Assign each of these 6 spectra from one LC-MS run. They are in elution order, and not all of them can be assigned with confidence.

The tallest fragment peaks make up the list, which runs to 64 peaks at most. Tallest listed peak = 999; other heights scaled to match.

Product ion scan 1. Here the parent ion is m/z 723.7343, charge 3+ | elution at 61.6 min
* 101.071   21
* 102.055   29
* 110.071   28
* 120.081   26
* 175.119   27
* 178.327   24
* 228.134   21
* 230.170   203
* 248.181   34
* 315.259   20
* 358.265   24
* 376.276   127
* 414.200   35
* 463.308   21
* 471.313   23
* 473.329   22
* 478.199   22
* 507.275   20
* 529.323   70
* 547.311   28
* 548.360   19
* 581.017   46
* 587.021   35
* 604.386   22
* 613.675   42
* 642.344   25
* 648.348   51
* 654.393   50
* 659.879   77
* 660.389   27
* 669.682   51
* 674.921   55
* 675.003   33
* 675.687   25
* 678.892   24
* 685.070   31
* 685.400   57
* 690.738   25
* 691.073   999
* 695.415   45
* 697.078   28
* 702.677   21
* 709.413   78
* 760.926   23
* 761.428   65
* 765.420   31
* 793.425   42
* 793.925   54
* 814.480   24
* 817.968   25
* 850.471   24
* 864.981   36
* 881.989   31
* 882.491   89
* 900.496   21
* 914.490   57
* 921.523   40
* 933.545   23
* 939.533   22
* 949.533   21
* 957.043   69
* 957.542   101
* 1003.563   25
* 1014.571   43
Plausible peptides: {"(+229.16)-LQGGK(+229.16)DFNVPLS(+79.97)ISR": "about even, 55%", "(+229.16)-LQGGK(+229.16)DFNVPLSIS(+79.97)R": "about even, 45%"}
These differ only in where the modification sits.
Precursor neutral mass: 2168.181 Da
Ion assignments (top candidate):
* 101.071   21 = Imm-Q
* 102.055   29 = unassigned
* 110.071   28 = unassigned
* 120.081   26 = Imm-F
* 175.119   27 = y1
* 178.327   24 = unassigned
* 228.134   21 = unassigned
* 230.170   203 = cleaved tag
* 248.181   34 = unassigned
* 315.259   20 = a1
* 358.265   24 = unassigned
* 376.276   127 = unassigned
* 414.200   35 = unassigned
* 463.308   21 = unassigned
* 471.313   23 = b2
* 473.329   22 = unassigned
* 478.199   22 = unassigned
* 507.275   20 = unassigned
* 529.323   70 = b6^2+
* 547.311   28 = unassigned
* 548.360   19 = unassigned
* 581.017   46 = unassigned
* 587.021   35 = unassigned
* 604.386   22 = unassigned
* 613.675   42 = unassigned
* 642.344   25 = unassigned
* 648.348   51 = unassigned
* 654.393   50 = y6-H3PO4
* 659.879   77 = b8^2+
* 660.389   27 = unassigned
* 669.682   51 = unassigned
* 674.921   55 = unassigned
* 675.003   33 = unassigned
* 675.687   25 = unassigned
* 678.892   24 = unassigned
* 685.070   31 = unassigned
* 685.400   57 = unassigned
* 690.738   25 = unassigned
* 691.073   999 = prec-H3PO4^3+
* 695.415   45 = unassigned
* 697.078   28 = unassigned
* 702.677   21 = unassigned
* 709.413   78 = b9^2+
* 760.926   23 = unassigned
* 761.428   65 = unassigned
* 765.420   31 = unassigned
* 793.425   42 = unassigned
* 793.925   54 = unassigned
* 814.480   24 = b11^2+
* 817.968   25 = unassigned
* 850.471   24 = unassigned
* 864.981   36 = y14-H3PO4^2+
* 881.989   31 = unassigned
* 882.491   89 = unassigned
* 900.496   21 = unassigned
* 914.490   57 = unassigned
* 921.523   40 = unassigned
* 933.545   23 = unassigned
* 939.533   22 = unassigned
* 949.533   21 = unassigned
* 957.043   69 = unassigned
* 957.542   101 = unassigned
* 1003.563   25 = unassigned
* 1014.571   43 = y9-H3PO4

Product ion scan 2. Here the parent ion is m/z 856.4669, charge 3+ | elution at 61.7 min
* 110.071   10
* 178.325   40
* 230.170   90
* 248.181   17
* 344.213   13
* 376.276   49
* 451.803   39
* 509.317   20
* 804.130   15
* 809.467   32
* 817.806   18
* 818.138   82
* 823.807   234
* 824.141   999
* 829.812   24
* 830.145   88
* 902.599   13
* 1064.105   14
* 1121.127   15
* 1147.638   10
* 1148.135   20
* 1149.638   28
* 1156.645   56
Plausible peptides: {"(+229.16)-NS(+79.97)ATFK(+229.16)SFEDRVGTIK(+229.16)": "about even, 45%", "(+229.16)-NSATFK(+229.16)S(+79.97)FEDRVGTIK(+229.16)": "less likely, 30%", "(+229.16)-NSAT(+79.97)FK(+229.16)SFEDRVGTIK(+229.16)": "less likely, 15%"}
These differ only in where the modification sits.
Precursor neutral mass: 2566.379 Da
Ion assignments (top candidate):
* 110.071   10 = unassigned
* 178.325   40 = unassigned
* 230.170   90 = cleaved tag
* 248.181   17 = unassigned
* 344.213   13 = b1
* 376.276   49 = y1
* 451.803   39 = y6^2+
* 509.317   20 = y7^2+
* 804.130   15 = unassigned
* 809.467   32 = unassigned
* 817.806   18 = unassigned
* 818.138   82 = unassigned
* 823.807   234 = prec-H3PO4^3+
* 824.141   999 = unassigned
* 829.812   24 = unassigned
* 830.145   88 = unassigned
* 902.599   13 = y6
* 1064.105   14 = unassigned
* 1121.127   15 = unassigned
* 1147.638   10 = unassigned
* 1148.135   20 = unassigned
* 1149.638   28 = unassigned
* 1156.645   56 = unassigned

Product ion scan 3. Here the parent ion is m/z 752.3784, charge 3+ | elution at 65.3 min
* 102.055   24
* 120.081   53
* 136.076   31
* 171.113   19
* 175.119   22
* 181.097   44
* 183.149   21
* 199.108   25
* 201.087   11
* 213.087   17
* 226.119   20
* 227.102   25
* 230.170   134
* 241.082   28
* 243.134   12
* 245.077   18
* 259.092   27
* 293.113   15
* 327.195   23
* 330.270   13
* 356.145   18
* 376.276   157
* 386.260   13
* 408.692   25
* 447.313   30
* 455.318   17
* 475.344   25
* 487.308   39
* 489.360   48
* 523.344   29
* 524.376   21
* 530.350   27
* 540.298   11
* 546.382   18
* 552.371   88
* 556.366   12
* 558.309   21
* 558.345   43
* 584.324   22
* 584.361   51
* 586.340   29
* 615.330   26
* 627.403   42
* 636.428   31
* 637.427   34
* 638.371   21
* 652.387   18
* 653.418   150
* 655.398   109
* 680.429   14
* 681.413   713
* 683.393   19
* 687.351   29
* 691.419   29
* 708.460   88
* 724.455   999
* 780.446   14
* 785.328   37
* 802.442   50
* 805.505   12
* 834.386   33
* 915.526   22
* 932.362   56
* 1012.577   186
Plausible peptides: {"(+229.16)-TSS(+79.97)AEM(+15.99)PTIPLGSAVEAIR": "about even, 40%", "(+229.16)-TS(+79.97)SAEM(+15.99)PTIPLGSAVEAIR": "about even, 40%", "(+229.16)-T(+79.97)SSAEM(+15.99)PTIPLGSAVEAIR": "less likely, 10%"}
These differ only in where the modification sits.
Precursor neutral mass: 2254.113 Da
Ion assignments (top candidate):
* 102.055   24 = Imm-E
* 120.081   53 = unassigned
* 136.076   31 = unassigned
* 171.113   19 = unassigned
* 175.119   22 = y1
* 181.097   44 = unassigned
* 183.149   21 = unassigned
* 199.108   25 = unassigned
* 201.087   11 = unassigned
* 213.087   17 = unassigned
* 226.119   20 = unassigned
* 227.102   25 = unassigned
* 230.170   134 = cleaved tag
* 241.082   28 = unassigned
* 243.134   12 = unassigned
* 245.077   18 = unassigned
* 259.092   27 = unassigned
* 293.113   15 = unassigned
* 327.195   23 = unassigned
* 330.270   13 = unassigned
* 356.145   18 = unassigned
* 376.276   157 = unassigned
* 386.260   13 = unassigned
* 408.692   25 = unassigned
* 447.313   30 = unassigned
* 455.318   17 = unassigned
* 475.344   25 = unassigned
* 487.308   39 = unassigned
* 489.360   48 = unassigned
* 523.344   29 = unassigned
* 524.376   21 = unassigned
* 530.350   27 = unassigned
* 540.298   11 = unassigned
* 546.382   18 = unassigned
* 552.371   88 = unassigned
* 556.366   12 = unassigned
* 558.309   21 = b4-H3PO4
* 558.345   43 = unassigned
* 584.324   22 = unassigned
* 584.361   51 = unassigned
* 586.340   29 = unassigned
* 615.330   26 = unassigned
* 627.403   42 = unassigned
* 636.428   31 = unassigned
* 637.427   34 = unassigned
* 638.371   21 = unassigned
* 652.387   18 = unassigned
* 653.418   150 = unassigned
* 655.398   109 = unassigned
* 680.429   14 = unassigned
* 681.413   713 = unassigned
* 683.393   19 = unassigned
* 687.351   29 = b5-H3PO4
* 691.419   29 = unassigned
* 708.460   88 = unassigned
* 724.455   999 = unassigned
* 780.446   14 = unassigned
* 785.328   37 = b5
* 802.442   50 = y8
* 805.505   12 = unassigned
* 834.386   33 = b6-H3PO4
* 915.526   22 = y9
* 932.362   56 = b6
* 1012.577   186 = y10

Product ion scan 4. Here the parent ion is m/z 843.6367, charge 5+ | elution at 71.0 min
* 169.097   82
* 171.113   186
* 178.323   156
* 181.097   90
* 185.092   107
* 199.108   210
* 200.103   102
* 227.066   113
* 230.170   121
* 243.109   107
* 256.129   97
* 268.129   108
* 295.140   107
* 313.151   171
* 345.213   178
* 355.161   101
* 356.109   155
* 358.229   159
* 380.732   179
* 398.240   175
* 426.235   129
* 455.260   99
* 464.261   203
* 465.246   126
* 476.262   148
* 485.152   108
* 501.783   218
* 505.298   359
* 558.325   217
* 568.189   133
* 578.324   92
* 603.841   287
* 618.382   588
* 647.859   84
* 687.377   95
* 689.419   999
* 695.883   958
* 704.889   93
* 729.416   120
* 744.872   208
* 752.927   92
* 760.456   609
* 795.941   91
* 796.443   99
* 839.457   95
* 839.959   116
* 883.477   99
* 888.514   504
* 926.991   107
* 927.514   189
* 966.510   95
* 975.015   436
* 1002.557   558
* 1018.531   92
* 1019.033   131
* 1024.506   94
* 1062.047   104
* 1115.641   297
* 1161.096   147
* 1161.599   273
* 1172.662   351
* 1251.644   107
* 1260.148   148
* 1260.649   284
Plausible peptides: {"(+229.16)-QFIAAQNLGPASGLPTPTSSPSSSSLPSPLS(+79.97)PTPRPFGR": "highly likely, 95%"}
Precursor neutral mass: 4213.147 Da
Ion assignments:
* 169.097   82 = int PA
* 171.113   186 = int LG
* 178.323   156 = unassigned
* 181.097   90 = int PT-H2O
* 185.092   107 = int SP
* 199.108   210 = int PT
* 200.103   102 = int AQ
* 227.066   113 = unassigned
* 230.170   121 = cleaved tag
* 243.109   107 = int QN
* 256.129   97 = int PAS
* 268.129   108 = unassigned
* 295.140   107 = unassigned
* 313.151   171 = int GPAS
* 345.213   178 = unassigned
* 355.161   101 = unassigned
* 356.109   155 = unassigned
* 358.229   159 = b1
* 380.732   179 = unassigned
* 398.240   175 = unassigned
* 426.235   129 = int PASGL
* 455.260   99 = y8-H2O^2+
* 464.261   203 = y8^2+
* 465.246   126 = unassigned
* 476.262   148 = y4
* 485.152   108 = unassigned
* 501.783   218 = unassigned
* 505.298   359 = b2
* 558.325   217 = unassigned
* 568.189   133 = unassigned
* 578.324   92 = unassigned
* 603.841   287 = y11-H3PO4^2+
* 618.382   588 = b3
* 647.859   84 = unassigned
* 687.377   95 = unassigned
* 689.419   999 = b4
* 695.883   958 = y13-H3PO4^2+
* 704.889   93 = unassigned
* 729.416   120 = y6
* 744.872   208 = y13^2+
* 752.927   92 = unassigned
* 760.456   609 = b5
* 795.941   91 = y15-H3PO4^2+
* 796.443   99 = y15-H3PO4^2+ isotope
* 839.457   95 = y16-H3PO4^2+
* 839.959   116 = y16-H3PO4^2+ isotope
* 883.477   99 = unassigned
* 888.514   504 = b6
* 926.991   107 = unassigned
* 927.514   189 = y8
* 966.510   95 = unassigned
* 975.015   436 = y19-H3PO4^2+
* 1002.557   558 = b7
* 1018.531   92 = y20-H3PO4^2+
* 1019.033   131 = y20-H3PO4^2+ isotope
* 1024.506   94 = unassigned
* 1062.047   104 = y21-H3PO4^2+
* 1115.641   297 = b8
* 1161.096   147 = y23-H3PO4^2+
* 1161.599   273 = y23-H3PO4^2+ isotope
* 1172.662   351 = b9
* 1251.644   107 = unassigned
* 1260.148   148 = y25-H3PO4^2+
* 1260.649   284 = y25-H3PO4^2+ isotope

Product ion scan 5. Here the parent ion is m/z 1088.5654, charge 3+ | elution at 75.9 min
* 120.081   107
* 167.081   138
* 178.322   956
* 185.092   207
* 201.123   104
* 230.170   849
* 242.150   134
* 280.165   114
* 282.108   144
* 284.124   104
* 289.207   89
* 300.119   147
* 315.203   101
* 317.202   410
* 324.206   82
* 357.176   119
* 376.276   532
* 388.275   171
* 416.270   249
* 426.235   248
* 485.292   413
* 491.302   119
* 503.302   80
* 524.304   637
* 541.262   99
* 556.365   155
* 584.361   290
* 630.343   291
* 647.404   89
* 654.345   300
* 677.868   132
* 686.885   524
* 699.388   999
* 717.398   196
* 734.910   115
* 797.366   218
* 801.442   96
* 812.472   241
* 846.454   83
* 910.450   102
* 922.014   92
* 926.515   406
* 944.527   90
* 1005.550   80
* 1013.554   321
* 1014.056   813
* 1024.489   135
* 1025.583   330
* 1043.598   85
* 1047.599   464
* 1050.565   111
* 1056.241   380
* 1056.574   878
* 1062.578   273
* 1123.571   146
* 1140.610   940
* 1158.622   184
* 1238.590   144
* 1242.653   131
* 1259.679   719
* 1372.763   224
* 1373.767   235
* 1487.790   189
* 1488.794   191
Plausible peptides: {"(+229.16)-SVS(+79.97)VDLNVDPSLQIDIPDALSERDK(+229.16)": "almost certain, 99%"}
Precursor neutral mass: 3262.674 Da
Ion assignments:
* 120.081   107 = unassigned
* 167.081   138 = int PS-H2O
* 178.322   956 = unassigned
* 185.092   207 = int PS
* 201.123   104 = int SL
* 230.170   849 = cleaved tag
* 242.150   134 = int LQ
* 280.165   114 = unassigned
* 282.108   144 = int DPS-H2O
* 284.124   104 = int PDA
* 289.207   89 = a1
* 300.119   147 = int DPS
* 315.203   101 = y3-H2O^2+
* 317.202   410 = b1
* 324.206   82 = y3^2+
* 357.176   119 = int QID
* 376.276   532 = y1
* 388.275   171 = a2
* 416.270   249 = b2
* 426.235   248 = int PSLQ
* 485.292   413 = b3-H3PO4
* 491.302   119 = y2
* 503.302   80 = unassigned
* 524.304   637 = y7^2+
* 541.262   99 = unassigned
* 556.365   155 = unassigned
* 584.361   290 = b4-H3PO4
* 630.343   291 = y9^2+
* 647.404   89 = y3
* 654.345   300 = int PSLQID
* 677.868   132 = unassigned
* 686.885   524 = y10^2+
* 699.388   999 = b5-H3PO4
* 717.398   196 = unassigned
* 734.910   115 = unassigned
* 797.366   218 = b5
* 801.442   96 = unassigned
* 812.472   241 = b6-H3PO4
* 846.454   83 = y5-NH3
* 910.450   102 = b6
* 922.014   92 = unassigned
* 926.515   406 = b7-H3PO4
* 944.527   90 = unassigned
* 1005.550   80 = unassigned
* 1013.554   321 = y16^2+
* 1014.056   813 = unassigned
* 1024.489   135 = b7
* 1025.583   330 = b8-H3PO4
* 1043.598   85 = unassigned
* 1047.599   464 = y7
* 1050.565   111 = unassigned
* 1056.241   380 = unassigned
* 1056.574   878 = unassigned
* 1062.578   273 = unassigned
* 1123.571   146 = unassigned
* 1140.610   940 = b9-H3PO4
* 1158.622   184 = unassigned
* 1238.590   144 = b9
* 1242.653   131 = y9-NH3
* 1259.679   719 = y9
* 1372.763   224 = y10
* 1373.767   235 = y10 isotope
* 1487.790   189 = y11
* 1488.794   191 = y11 isotope

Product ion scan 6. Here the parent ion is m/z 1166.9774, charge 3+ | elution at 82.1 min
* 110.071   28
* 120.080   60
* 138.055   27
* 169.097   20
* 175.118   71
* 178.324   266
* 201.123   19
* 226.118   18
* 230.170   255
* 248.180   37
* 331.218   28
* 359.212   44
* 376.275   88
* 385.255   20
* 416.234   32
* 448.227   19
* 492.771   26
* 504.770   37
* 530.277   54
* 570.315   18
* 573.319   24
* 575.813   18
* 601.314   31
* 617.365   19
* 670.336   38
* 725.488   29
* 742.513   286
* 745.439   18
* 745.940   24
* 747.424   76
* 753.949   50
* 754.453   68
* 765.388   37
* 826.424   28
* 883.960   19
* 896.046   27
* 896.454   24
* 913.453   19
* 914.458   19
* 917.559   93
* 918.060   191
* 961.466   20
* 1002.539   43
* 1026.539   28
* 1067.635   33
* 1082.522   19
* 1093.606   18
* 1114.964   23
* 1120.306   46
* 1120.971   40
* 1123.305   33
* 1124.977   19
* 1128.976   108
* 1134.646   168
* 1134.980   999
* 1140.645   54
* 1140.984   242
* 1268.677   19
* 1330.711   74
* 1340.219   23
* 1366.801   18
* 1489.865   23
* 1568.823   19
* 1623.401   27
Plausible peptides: {"(+229.16)-EGNAS(+79.97)GVSLLEALDTILPPTRPTDK(+229.16)PLR": "more likely than not, 80%", "(+229.16)-EGNASGVS(+79.97)LLEALDTILPPTRPTDK(+229.16)PLR": "less likely, 15%"}
These differ only in where the modification sits.
Precursor neutral mass: 3497.910 Da
Ion assignments (top candidate):
* 110.071   28 = unassigned
* 120.080   60 = unassigned
* 138.055   27 = unassigned
* 169.097   20 = unassigned
* 175.118   71 = y1
* 178.324   266 = unassigned
* 201.123   19 = unassigned
* 226.118   18 = unassigned
* 230.170   255 = cleaved tag
* 248.180   37 = unassigned
* 331.218   28 = a1
* 359.212   44 = b1
* 376.275   88 = unassigned
* 385.255   20 = y3
* 416.234   32 = b2
* 448.227   19 = unassigned
* 492.771   26 = unassigned
* 504.770   37 = unassigned
* 530.277   54 = b3
* 570.315   18 = unassigned
* 573.319   24 = a4
* 575.813   18 = unassigned
* 601.314   31 = b4
* 617.365   19 = unassigned
* 670.336   38 = b5-H3PO4
* 725.488   29 = y4-NH3
* 742.513   286 = y4
* 745.439   18 = y11-NH3^2+
* 745.940   24 = y11-NH3^2+ isotope
* 747.424   76 = unassigned
* 753.949   50 = y11^2+
* 754.453   68 = y11^2+ isotope
* 765.388   37 = unassigned
* 826.424   28 = b7-H3PO4
* 883.960   19 = unassigned
* 896.046   27 = unassigned
* 896.454   24 = unassigned
* 913.453   19 = b8-H3PO4
* 914.458   19 = b8-H3PO4 isotope
* 917.559   93 = y14^2+
* 918.060   191 = y14^2+ isotope
* 961.466   20 = unassigned
* 1002.539   43 = unassigned
* 1026.539   28 = b9-H3PO4
* 1067.635   33 = unassigned
* 1082.522   19 = unassigned
* 1093.606   18 = unassigned
* 1114.964   23 = unassigned
* 1120.306   46 = unassigned
* 1120.971   40 = unassigned
* 1123.305   33 = unassigned
* 1124.977   19 = unassigned
* 1128.976   108 = unassigned
* 1134.646   168 = unassigned
* 1134.980   999 = unassigned
* 1140.645   54 = unassigned
* 1140.984   242 = unassigned
* 1268.677   19 = b11-H3PO4
* 1330.711   74 = unassigned
* 1340.219   23 = unassigned
* 1366.801   18 = unassigned
* 1489.865   23 = y11-NH3
* 1568.823   19 = unassigned
* 1623.401   27 = unassigned

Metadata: The sample was taken from Mus musculus. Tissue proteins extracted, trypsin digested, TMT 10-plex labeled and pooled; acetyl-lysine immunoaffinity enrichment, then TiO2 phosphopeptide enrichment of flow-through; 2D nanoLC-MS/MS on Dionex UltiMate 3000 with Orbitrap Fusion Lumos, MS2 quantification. Sample details: strain: C57BL/6J; material: quadriceps muscle; extract: TiO2 phosphopeptide enrichment (acetyl-lysine flow-through); sex: male; mixed groups: young, aged, aged + Corylin, pooled reference. For digestion, trypsin was used. These spectra were measured on Orbitrap Fusion Lumos.